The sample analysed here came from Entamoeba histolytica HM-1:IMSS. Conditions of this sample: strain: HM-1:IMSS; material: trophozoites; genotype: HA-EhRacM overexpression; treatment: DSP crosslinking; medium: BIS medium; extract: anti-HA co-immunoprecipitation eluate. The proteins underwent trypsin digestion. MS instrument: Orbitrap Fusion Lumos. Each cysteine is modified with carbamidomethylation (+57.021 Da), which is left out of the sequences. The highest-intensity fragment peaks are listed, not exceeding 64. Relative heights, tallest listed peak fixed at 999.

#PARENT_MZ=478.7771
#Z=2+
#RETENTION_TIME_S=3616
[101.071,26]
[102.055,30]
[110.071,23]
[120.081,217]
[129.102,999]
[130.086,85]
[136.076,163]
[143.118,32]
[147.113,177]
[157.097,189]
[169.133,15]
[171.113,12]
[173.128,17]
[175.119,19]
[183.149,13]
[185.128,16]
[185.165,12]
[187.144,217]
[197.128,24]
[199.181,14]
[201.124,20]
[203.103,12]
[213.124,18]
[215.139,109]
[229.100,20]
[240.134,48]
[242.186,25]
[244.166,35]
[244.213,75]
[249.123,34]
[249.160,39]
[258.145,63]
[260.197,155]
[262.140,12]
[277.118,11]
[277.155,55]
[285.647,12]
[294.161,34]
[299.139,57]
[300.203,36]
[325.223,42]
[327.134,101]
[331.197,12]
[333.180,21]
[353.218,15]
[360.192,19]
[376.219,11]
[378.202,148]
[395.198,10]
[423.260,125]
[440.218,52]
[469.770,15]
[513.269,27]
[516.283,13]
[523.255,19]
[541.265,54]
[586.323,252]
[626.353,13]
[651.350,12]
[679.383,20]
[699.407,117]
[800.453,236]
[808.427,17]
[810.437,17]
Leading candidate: GVTLYYLK
Match probability: 0.50
Runners-up: GVTIYYLK (confidence 0.50)
The sequence fits with Ile and with Leu.
Neutral mass: 955.540 Da
Fragment annotation, assuming the first: a2 (129.102), y1-NH3 (130.086), immonium Y (136.076), y1 (147.113), b2 (157.097), internal-VT-CO (173.128), internal-TL-CO (187.144), internal-TL-H2O (197.128), internal-VT (201.124), internal-TL (215.139), b3-H2O (240.134), y2-H2O (242.186), internal-LY-CO (249.160), b3 (258.145), y2 (260.197), internal-LY (277.155), internal-YY-CO (299.139), internal-YY (327.134), b4-H2O (353.218), internal-TLY-H2O (360.192), internal-TLY (378.202), y3 (423.260), internal-LYY (440.218), prec-H2O++ (469.770), b5-H2O (516.283), internal-TLYY (541.265), y4 (586.323), y5 (699.407), y6 (800.453), b7 (810.437)